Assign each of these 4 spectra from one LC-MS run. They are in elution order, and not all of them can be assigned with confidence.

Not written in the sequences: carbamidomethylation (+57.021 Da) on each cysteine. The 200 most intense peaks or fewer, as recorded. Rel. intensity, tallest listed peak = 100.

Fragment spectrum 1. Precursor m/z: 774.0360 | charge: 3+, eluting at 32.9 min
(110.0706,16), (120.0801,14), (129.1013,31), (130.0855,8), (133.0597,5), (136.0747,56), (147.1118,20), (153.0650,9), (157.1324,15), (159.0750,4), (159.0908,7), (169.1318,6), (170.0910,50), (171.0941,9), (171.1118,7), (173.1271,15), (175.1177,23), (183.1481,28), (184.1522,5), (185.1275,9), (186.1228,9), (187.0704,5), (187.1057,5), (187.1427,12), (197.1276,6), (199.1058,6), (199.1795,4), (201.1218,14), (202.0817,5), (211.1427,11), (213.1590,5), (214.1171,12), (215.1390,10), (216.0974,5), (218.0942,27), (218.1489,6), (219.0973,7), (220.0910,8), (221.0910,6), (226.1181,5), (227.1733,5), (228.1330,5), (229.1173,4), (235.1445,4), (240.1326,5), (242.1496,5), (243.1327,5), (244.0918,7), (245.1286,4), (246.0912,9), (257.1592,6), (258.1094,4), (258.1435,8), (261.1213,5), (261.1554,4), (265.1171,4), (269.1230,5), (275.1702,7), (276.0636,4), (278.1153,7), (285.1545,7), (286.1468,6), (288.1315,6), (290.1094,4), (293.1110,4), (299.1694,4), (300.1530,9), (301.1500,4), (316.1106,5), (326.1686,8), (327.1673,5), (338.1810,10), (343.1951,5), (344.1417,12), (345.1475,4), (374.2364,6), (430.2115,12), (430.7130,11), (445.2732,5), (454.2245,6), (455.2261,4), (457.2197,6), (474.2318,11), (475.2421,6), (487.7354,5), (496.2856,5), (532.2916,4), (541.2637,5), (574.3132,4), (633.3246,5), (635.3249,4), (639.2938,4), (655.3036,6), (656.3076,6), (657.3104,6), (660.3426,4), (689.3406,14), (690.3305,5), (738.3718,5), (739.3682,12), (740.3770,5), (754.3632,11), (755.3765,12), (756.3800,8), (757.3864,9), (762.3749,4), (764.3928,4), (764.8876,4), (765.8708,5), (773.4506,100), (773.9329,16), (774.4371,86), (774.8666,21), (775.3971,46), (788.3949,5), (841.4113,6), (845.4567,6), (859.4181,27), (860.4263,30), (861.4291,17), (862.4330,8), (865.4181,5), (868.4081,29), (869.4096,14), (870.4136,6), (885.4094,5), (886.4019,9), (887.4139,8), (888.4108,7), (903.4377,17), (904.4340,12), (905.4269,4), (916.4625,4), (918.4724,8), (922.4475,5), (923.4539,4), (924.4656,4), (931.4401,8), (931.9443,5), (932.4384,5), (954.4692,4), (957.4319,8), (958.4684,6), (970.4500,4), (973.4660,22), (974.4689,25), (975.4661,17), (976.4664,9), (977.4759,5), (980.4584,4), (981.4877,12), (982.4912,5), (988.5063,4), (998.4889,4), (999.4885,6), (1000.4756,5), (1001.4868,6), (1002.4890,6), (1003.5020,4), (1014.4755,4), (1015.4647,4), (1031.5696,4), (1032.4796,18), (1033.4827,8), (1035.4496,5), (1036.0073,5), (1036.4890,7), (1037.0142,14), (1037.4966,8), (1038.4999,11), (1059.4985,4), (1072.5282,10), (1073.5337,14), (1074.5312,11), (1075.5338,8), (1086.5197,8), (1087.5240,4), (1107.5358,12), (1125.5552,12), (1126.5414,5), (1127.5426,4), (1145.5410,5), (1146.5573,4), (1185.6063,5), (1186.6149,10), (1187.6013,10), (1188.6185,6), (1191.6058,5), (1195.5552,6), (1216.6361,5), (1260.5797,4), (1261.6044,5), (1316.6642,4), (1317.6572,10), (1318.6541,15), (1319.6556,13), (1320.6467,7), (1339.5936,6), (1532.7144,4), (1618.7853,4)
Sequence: no confident match

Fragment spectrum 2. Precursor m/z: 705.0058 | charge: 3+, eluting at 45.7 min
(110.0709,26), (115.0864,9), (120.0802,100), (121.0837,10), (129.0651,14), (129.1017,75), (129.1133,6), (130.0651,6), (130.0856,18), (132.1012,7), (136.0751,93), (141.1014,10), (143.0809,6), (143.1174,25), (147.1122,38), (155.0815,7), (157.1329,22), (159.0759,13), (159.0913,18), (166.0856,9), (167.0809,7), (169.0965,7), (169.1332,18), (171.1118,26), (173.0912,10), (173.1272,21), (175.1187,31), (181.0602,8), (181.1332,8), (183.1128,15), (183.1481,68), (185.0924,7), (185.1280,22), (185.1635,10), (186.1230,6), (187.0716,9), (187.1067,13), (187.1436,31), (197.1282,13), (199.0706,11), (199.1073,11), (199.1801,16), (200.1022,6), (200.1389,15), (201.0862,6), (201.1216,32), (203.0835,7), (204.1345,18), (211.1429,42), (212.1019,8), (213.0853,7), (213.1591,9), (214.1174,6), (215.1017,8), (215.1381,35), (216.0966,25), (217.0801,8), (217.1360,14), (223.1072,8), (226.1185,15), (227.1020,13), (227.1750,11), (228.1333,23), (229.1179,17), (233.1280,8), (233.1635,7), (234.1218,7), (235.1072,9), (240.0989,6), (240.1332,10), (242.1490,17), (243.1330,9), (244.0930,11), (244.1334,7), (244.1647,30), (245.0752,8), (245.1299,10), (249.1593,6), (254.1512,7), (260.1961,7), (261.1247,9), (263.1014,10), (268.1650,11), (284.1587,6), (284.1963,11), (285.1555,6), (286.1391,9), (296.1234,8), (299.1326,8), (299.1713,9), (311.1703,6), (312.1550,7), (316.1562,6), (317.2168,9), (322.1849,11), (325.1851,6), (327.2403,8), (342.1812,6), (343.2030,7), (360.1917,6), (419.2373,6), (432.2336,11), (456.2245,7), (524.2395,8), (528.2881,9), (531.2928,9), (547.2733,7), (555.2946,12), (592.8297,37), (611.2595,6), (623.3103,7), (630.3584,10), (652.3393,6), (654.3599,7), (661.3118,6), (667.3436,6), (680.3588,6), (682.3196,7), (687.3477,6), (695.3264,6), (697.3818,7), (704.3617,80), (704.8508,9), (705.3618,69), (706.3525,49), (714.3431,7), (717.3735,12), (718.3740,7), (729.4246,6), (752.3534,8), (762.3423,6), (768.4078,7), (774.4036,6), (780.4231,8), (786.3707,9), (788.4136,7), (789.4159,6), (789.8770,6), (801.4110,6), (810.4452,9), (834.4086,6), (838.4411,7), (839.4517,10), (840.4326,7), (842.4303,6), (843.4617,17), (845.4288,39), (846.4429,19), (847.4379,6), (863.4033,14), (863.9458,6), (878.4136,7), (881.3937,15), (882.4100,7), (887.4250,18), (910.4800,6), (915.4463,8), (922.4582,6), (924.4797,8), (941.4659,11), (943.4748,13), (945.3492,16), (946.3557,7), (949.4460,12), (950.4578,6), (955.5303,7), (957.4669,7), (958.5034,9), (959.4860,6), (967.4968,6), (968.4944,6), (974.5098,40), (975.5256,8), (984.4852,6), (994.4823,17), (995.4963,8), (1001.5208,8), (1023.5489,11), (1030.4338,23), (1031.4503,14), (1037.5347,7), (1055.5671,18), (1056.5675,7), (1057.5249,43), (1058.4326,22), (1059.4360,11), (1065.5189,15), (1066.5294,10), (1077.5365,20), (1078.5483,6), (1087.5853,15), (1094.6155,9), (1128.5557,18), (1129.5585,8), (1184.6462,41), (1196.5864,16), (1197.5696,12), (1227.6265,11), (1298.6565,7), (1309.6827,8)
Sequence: SQTAFSEDGLPIGAGLDDLGK + a sodium ion in place of a proton (+21.982 Da) (site open)
How sure: 0.90
Alternative assignments: none found
Fragment ions: 120.0802 [Imm-F] | 121.0837 [Imm-F 13C] | 129.1017 [y1-H2O] | 130.0856 [y1-NH3] | 147.1122 [y1] | 186.1230 [y2-H2O] | 187.1067 [y2-NH3] | 199.0706 [b2-NH3] | 204.1345 [y2] | 216.0966 [b2] | 242.1490 [int. IGA] | 268.1650 [int. GLP] | 286.1391 [int. DGL] | 299.1326 [b3-H2O] | 299.1713 [int. IGAG] | 317.2168 [y3] | 528.2881 [y11++] | 547.2733 [y5] | 717.3735 [y7] | 718.3740 [y7 13C] | 788.4136 [y8] | 789.4159 [y8 13C] | 789.8770 [y16++] | 845.4288 [y9] | 945.3492 [b9] | 946.3557 [b9 13C] | 949.4460 [y19++] | 958.5034 [y10] | 1030.4338 [a10] | 1055.5671 [y11] | 1056.5675 [y11 13C] | 1058.4326 [b10] | 1059.4360 [b10 13C]

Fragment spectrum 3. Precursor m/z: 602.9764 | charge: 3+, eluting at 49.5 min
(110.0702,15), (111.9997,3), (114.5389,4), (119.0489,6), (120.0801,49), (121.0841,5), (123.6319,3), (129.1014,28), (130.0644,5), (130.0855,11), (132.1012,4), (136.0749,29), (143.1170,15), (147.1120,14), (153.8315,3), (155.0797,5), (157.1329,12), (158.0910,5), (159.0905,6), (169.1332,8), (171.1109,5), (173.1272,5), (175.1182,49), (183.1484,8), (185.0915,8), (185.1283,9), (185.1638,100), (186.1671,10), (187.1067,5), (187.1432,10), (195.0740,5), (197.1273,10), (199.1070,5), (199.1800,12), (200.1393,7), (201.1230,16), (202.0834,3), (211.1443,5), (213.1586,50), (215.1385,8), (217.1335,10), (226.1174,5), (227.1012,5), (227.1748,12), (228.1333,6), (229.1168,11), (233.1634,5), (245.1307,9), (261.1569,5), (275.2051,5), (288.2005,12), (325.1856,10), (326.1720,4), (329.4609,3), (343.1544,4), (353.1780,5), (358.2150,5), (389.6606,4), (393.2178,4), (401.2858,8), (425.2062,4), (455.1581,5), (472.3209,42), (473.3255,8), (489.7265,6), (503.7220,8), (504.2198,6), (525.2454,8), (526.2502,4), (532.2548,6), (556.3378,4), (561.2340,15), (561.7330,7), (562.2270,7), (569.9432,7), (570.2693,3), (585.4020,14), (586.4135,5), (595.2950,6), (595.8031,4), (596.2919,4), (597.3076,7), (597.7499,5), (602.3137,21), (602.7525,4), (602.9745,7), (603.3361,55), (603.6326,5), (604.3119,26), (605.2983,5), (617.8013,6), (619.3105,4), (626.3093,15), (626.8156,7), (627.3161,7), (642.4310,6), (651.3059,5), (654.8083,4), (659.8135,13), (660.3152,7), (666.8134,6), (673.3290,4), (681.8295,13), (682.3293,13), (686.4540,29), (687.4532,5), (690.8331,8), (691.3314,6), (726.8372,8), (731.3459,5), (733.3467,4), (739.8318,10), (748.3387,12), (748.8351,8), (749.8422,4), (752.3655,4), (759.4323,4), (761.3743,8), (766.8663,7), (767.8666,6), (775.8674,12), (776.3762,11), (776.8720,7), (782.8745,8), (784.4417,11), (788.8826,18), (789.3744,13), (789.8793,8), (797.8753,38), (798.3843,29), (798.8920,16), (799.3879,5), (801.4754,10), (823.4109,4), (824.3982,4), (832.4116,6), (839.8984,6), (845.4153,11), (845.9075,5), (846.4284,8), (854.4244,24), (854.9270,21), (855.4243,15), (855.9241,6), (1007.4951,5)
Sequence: VLVDEPSVEDTIAILR plus a calcium ion in place of two protons (+37.947 Da), site not determined
How sure: 0.90
Alternative assignments: none found
Fragment ions: 157.1329 [int. IA-CO] | 158.0910 [y1-NH3] | 175.1182 [y1] | 185.0915 [int. PS] | 185.1283 [int. IA] | 185.1638 [a2] | 186.1671 [a2 13C] | 187.1067 [int. SV] | 187.1432 [int. TI-CO] | 197.1273 [int. TI-H2O] | 199.1070 [int. EP-CO] | 199.1800 [int. IL-CO] | 213.1586 [b2] | 215.1385 [int. TI] | 227.1012 [int. EP] | 227.1748 [int. IL] | 288.2005 [y2] | 401.2858 [y3] | 472.3209 [y4] | 473.3255 [y4 13C] | 532.2548 [y14+++] | 585.4020 [y5] | 597.3076 [precursor-NH3+++] | 602.9745 [precursor+++] | 617.8013 [y11-NH3++] | 626.3093 [y11++] | 626.8156 [y11++ 13C] | 627.3161 [y11++ 13C2] | 681.8295 [y12-H2O++] | 682.3293 [y12-NH3++] | 686.4540 [y6] | 687.4532 [y6 13C] | 690.8331 [y12++] | 691.3314 [y12++ 13C] | 739.8318 [y13-NH3++] | 748.3387 [y13++] | 748.8351 [y13++ 13C] | 784.4417 [y7-NH3] | 788.8826 [y14-H2O++] | 789.3744 [y14-NH3++] | 789.8793 [y14-NH3++ 13C] | 797.8753 [y14++] | 798.3843 [y14++ 13C] | 798.8920 [y14++ 13C2] | 799.3879 [y14++ 13C3] | 801.4754 [y7] | 845.4153 [y15-H2O++] | 854.4244 [y15++] | 854.9270 [y15++ 13C] | 855.4243 [y15++ 13C2] | 855.9241 [y15++ 13C3]

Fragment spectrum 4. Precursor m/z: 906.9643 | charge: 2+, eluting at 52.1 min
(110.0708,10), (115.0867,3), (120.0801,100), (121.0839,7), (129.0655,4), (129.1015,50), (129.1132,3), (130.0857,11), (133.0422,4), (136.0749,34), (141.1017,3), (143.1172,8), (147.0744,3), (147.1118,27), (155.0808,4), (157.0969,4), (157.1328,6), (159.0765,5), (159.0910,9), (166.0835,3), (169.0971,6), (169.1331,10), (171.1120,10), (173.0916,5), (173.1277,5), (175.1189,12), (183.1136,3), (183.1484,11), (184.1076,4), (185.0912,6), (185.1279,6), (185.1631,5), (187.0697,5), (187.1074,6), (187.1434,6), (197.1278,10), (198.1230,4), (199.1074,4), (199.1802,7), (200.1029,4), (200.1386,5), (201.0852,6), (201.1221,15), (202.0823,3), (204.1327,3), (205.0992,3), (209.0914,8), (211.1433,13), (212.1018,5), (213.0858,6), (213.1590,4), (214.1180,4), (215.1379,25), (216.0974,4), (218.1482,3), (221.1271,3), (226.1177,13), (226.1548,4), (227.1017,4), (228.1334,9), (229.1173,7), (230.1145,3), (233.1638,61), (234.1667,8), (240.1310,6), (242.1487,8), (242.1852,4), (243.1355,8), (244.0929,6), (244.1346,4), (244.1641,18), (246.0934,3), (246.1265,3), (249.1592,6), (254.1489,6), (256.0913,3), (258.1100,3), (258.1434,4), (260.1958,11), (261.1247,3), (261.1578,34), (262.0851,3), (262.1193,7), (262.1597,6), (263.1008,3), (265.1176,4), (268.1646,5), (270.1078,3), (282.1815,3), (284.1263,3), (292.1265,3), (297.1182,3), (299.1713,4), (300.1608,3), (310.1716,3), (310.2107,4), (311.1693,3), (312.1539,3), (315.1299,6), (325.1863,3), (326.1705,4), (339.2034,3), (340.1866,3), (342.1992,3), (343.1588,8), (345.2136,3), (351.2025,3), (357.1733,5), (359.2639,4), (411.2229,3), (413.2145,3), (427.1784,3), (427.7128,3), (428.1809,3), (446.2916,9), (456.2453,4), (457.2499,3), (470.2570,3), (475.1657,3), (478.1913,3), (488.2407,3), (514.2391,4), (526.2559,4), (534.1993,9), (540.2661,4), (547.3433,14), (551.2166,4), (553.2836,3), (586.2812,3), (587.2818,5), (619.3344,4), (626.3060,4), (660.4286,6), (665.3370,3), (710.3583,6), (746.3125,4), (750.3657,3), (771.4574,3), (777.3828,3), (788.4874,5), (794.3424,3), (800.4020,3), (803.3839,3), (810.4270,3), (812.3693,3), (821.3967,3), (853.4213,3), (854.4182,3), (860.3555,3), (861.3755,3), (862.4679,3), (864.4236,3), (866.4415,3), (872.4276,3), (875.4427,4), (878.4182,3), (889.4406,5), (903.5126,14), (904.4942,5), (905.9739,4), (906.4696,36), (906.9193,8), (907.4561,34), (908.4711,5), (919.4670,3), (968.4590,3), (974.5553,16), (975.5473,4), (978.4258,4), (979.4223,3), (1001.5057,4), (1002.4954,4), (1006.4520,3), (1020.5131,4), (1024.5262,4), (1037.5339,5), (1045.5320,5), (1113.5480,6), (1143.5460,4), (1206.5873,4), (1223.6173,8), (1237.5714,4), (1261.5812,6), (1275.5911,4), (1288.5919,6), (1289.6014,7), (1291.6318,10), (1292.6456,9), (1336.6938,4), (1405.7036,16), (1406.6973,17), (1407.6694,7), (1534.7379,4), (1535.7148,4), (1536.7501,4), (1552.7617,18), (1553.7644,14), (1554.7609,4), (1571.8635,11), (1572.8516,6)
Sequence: FLFNN[Ammonia-loss]GYADQITSVLK
How sure: 0.50
Alternative assignments: FLFN[Ammonia-loss]NGYADQITSVLK (0.20)
Fragment ions for the first candidate: 120.0801 [Imm-F] | 121.0839 [Imm-F 13C] | 129.1015 [y1-H2O] | 130.0857 [y1-NH3] | 136.0749 [Imm-Y] | 147.1118 [y1] | 233.1638 [a2] | 234.1667 [a2 13C] | 242.1852 [y2-H2O] | 260.1958 [y2] | 261.1578 [b2] | 262.1597 [b2 13C] | 292.1265 [int. GYA] | 315.1299 [int. ADQ] | 357.1733 [int. DQI] | 359.2639 [y3] | 446.2916 [y4] | 478.1913 [int. YADQ] | 547.3433 [y5] | 660.4286 [y6] | 771.4574 [y7-NH3] | 788.4874 [y7] | 903.5126 [y8] | 974.5553 [y9] | 1291.6318 [y12] | 1292.6456 [y12 13C] | 1405.7036 [y13] | 1406.6973 [y13 13C] | 1534.7379 [y14-H2O] | 1535.7148 [b14-H2O] | 1552.7617 [y14] | 1553.7644 [y14 13C] | 1554.7609 [y14 13C2]

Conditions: Sample details: organism: human gut metagenome; material: feces (ex vivo cultured gut microbiota). Protein cleavage by trypsin. Mass spectrometer: Orbitrap Exploris 480. Fragmentation method: HCD.